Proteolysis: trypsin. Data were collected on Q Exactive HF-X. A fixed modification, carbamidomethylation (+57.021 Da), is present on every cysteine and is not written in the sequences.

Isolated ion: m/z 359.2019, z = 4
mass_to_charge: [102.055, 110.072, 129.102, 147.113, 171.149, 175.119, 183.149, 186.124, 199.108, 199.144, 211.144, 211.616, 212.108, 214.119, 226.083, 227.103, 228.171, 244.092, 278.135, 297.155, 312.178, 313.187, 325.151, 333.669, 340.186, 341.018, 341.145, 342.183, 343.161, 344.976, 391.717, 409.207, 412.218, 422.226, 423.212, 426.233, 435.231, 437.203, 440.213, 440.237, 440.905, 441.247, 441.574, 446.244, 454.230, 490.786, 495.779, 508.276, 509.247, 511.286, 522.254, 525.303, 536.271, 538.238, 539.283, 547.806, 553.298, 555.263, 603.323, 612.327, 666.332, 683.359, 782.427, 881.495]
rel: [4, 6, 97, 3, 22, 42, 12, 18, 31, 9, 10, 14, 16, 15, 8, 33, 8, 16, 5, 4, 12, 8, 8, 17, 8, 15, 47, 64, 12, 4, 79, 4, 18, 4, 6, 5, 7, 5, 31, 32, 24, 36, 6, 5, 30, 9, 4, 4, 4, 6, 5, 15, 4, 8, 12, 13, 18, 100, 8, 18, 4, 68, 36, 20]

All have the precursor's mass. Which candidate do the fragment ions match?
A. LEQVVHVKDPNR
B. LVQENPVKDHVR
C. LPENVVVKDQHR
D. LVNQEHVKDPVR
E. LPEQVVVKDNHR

The answer is C, LPENVVVKDQHR. b and y ions with a match: 2 for A, 2 for B, 19 for C, 3 for D and 7 for E.

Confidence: 0.99
Peak labels:
m/z 175.119: y1
m/z 312.178: y2
m/z 440.237: y3
m/z 555.263: y4
m/z 278.135: y4^2
m/z 683.359: y5
m/z 342.183: y5^2
m/z 782.427: y6
m/z 391.717: y6^2
m/z 881.495: y7
m/z 441.247: y7^2
m/z 490.786: y8^2
m/z 547.806: y9^2
m/z 612.327: y10^2
m/z 440.905: y11^3
m/z 211.144: b2
m/z 340.186: b3
m/z 454.230: b4
m/z 553.298: b5
m/z 422.226: y3-H2O
m/z 423.212: y3-NH3
m/z 212.108: y3-NH3^2
m/z 538.238: y4-NH3
m/z 666.332: y5-NH3
m/z 333.669: y5-NH3^2
m/z 603.323: y10-H2O^2
m/z 437.203: b4-NH3
m/z 536.271: b5-NH3
m/z 183.149: a2
m/z 426.233: a4
m/z 525.303: a5
m/z 171.149: VV-CO internal
m/z 186.124: NV-CO internal
m/z 199.108: PE-CO internal
m/z 199.144: VV internal
m/z 214.119: NV internal
m/z 226.083: EN-H2O internal
m/z 227.103: PE internal
m/z 228.171: VK internal
m/z 244.092: EN internal
m/z 313.187: NVV internal
m/z 325.151: ENV-H2O internal
m/z 341.145: PEN internal
m/z 343.161: ENV internal
m/z 440.213: PENV internal
m/z 509.247: KDQH internal
m/z 539.283: PENVV internal
m/z 102.055: E immonium
m/z 110.072: H immonium